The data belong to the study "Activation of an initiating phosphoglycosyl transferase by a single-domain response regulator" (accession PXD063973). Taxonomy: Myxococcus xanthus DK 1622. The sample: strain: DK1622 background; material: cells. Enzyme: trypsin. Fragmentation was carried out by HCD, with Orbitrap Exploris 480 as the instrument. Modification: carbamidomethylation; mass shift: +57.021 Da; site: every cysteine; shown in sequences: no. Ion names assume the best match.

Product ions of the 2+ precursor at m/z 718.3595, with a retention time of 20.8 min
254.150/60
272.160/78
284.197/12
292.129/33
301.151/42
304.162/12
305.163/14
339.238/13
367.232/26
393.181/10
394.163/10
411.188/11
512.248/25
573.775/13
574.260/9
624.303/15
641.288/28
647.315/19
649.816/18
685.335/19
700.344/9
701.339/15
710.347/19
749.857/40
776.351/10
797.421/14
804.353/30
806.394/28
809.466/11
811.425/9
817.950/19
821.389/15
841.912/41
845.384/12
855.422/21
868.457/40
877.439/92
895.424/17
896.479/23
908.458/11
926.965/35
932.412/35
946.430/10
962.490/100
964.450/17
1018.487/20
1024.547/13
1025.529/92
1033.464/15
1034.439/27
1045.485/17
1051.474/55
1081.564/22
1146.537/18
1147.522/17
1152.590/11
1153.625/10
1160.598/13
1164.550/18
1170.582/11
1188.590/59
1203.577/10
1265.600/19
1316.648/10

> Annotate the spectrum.
b10	1025.529
b3	272.160
b3-H2O	254.150
b11	1188.590
y9	1051.474
internal YQ	292.129
y9-NH3	1034.439
b4-H2O	367.232
b9	896.479
y11	1265.600
y10-H2O	1146.537
b12-H2O^2	649.816
y10	1164.550
y10-NH3	1147.522
y8	964.450
y11-H2O^2	624.303
y9-H2O	1033.464
b8	797.421
y10-H2O^2	573.775
a11	1160.598
y7-H2O	845.384
y3	411.188
b11-H2O	1170.582
y6	776.351
y8-H2O	946.430
b12	1316.648
y3-H2O	393.181
y3-NH3	394.163
y10-NH3^2	574.260

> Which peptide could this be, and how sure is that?
GITISTSHVEYQT (99%)

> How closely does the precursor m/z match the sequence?
From the calculated m/z, 718.3568, an error of +3.7 ppm follows.

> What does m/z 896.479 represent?
m/z 896.479, ion b9, the first 9 residues (GITISTSHV), charge 1+.

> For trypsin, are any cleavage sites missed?
Zero.

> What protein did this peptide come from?
Elongation factor Tu 2 (tuf2, Q1D776), residues 60 to 72 (shared; other genes: 1).